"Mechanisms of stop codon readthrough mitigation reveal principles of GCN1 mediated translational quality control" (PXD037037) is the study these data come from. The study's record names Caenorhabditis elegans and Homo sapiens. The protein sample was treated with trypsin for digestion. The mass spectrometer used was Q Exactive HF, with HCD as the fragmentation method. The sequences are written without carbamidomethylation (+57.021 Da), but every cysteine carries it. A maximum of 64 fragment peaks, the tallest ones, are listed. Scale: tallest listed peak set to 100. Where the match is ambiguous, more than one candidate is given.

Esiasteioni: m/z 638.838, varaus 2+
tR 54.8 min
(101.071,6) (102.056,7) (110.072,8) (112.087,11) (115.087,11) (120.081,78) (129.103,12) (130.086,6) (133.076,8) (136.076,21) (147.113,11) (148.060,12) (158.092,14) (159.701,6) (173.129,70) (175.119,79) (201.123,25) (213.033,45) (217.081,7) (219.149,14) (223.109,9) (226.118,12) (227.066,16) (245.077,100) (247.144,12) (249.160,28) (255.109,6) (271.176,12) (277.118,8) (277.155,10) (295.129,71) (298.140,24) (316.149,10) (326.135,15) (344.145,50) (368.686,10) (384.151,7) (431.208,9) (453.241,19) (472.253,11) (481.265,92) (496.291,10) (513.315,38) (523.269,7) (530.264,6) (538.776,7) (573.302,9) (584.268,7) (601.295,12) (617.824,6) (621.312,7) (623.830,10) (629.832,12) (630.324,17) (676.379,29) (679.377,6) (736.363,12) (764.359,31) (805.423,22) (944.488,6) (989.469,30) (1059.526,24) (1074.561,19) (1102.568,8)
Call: SLDREYPQIR, probability 99%
Mods: none
Molecular formula: C55H89N17O18
Calculated monoisotopic mass: 1275.6571 Da
Matched intensity: 51%
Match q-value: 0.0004
Protein's organism: Caenorhabditis elegans
Measured neutral mass: 1275.661 Da
Order not fixed by the main ion series: S1-L2
Fragment matches: 101.071 -> Q immonium | 102.056 -> E immonium | 112.087 -> R-NH3 immonium | 136.076 -> Y immonium | 158.092 -> y1-NH3 | 173.129 -> a2 | 175.119 -> y1 | 201.123 -> b2 | 226.118 -> int. PQ | 271.176 -> y2-NH3 | 298.140 -> b3-H2O | 316.149 -> b3 | 431.208 -> b7++ | 472.253 -> b4 | 481.265 -> y7++ | 496.291 -> y4-NH3 | 513.315 -> y4 | 530.264 -> y8-NH3++ | 538.776 -> y8++ | 573.302 -> a5 | 584.268 -> b5-NH3 | 601.295 -> b5 | 629.832 -> p-H2O++ | 630.324 -> p-NH3++ | 676.379 -> y5 | 736.363 -> a6 | 764.359 -> b6 | 805.423 -> y6 | 944.488 -> y7-NH3 | 989.469 -> b8 | 1059.526 -> y8-NH3